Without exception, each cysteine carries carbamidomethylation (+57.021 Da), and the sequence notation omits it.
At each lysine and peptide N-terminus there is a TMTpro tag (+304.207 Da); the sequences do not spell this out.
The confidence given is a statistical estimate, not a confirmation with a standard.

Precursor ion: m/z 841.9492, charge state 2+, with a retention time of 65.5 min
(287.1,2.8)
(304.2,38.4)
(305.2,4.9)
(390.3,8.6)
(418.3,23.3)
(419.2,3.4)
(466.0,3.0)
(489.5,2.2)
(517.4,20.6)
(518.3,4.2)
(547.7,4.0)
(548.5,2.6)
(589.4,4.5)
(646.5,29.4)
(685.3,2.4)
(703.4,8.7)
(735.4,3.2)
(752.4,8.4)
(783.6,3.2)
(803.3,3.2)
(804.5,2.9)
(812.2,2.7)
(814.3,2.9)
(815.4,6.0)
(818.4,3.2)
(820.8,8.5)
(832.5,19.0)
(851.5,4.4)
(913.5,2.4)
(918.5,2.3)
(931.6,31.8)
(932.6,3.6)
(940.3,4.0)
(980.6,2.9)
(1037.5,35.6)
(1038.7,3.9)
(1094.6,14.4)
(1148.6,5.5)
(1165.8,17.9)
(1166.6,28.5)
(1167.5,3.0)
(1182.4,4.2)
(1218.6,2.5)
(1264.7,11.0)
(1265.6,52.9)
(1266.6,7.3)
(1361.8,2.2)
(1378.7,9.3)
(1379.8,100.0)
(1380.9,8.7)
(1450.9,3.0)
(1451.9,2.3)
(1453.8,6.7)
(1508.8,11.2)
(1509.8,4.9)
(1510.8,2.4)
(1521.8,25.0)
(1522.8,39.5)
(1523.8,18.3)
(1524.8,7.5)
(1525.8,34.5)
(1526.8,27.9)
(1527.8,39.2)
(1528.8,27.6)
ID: LVEGEVYAVDER (confidence 0.99)
Monoisotopic mass: 1681.8848 Da | Intensity explained: 63% | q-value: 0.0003 | Taxon: Homo sapiens
Labelled peaks: 304.2 = y2, 518.3 = y4, 589.4 = y5, 752.4 = y6, 851.5 = y7, 980.6 = y8, 1037.5 = y9, 1166.6 = y10, 1265.6 = y11, 418.3 = b1, 517.4 = b2, 646.5 = b3, 703.4 = b4, 832.5 = b5, 931.6 = b6, 1094.6 = b7, 1165.8 = b8, 1264.7 = b9, 1379.8 = b10, 1508.8 = b11, 287.1 = y2-NH3, 735.4 = y6-NH3, 1148.6 = y10-H2O, 1361.8 = b10-H2O, 390.3 = a1, 489.5 = a2, 804.5 = a5, 932.6 = b6 M+1, 1038.7 = y9 M+1, 1167.5 = y10 M+1, 1266.6 = y11 M+1, 1380.9 = b10 M+1, 1509.8 = b11 M+1

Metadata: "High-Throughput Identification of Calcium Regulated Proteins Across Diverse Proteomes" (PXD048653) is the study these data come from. Organism(s): Homo sapiens. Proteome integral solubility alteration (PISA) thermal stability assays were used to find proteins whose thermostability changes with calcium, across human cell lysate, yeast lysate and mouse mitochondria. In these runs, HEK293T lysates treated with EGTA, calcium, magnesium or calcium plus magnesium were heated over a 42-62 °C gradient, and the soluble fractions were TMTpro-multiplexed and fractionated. Sample details: strain: HEK293T; material: cell lysate, soluble fraction after heating; treatment: thermal gradient 42-62 °C (PISA); fraction: 3. The peptides result from digestion with trypsin. These are CID spectra acquired on Orbitrap Eclipse. Expect fragment mass errors of up to 0.5 m/z.